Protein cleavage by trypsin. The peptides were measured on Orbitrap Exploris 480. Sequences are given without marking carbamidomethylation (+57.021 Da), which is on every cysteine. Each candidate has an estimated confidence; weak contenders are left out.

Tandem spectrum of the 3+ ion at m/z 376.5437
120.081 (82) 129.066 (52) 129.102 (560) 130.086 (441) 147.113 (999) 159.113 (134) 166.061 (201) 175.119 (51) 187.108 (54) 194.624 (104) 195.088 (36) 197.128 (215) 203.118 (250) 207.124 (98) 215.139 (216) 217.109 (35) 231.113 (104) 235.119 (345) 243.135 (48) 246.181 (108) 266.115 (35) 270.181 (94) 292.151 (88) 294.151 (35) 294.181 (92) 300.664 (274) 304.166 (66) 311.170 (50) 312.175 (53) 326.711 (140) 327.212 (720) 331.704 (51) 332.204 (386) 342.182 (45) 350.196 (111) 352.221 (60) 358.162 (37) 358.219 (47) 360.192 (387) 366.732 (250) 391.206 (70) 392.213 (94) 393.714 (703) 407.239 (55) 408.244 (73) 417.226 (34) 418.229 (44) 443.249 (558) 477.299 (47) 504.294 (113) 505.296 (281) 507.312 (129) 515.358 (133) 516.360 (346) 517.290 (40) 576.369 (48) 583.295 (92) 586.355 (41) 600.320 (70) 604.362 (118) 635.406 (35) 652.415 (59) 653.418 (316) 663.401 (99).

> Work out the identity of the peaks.
y1	175.119
y3^2	194.624
a2	215.139
b2	243.135
y5-NH3^2	292.151
y5^2	300.664
y6^2	350.196
y7^2	393.714
y8^2	443.249
y5-NH3	583.295
y5	600.320

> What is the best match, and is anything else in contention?
1. EIVSVPDRGR [almost certain]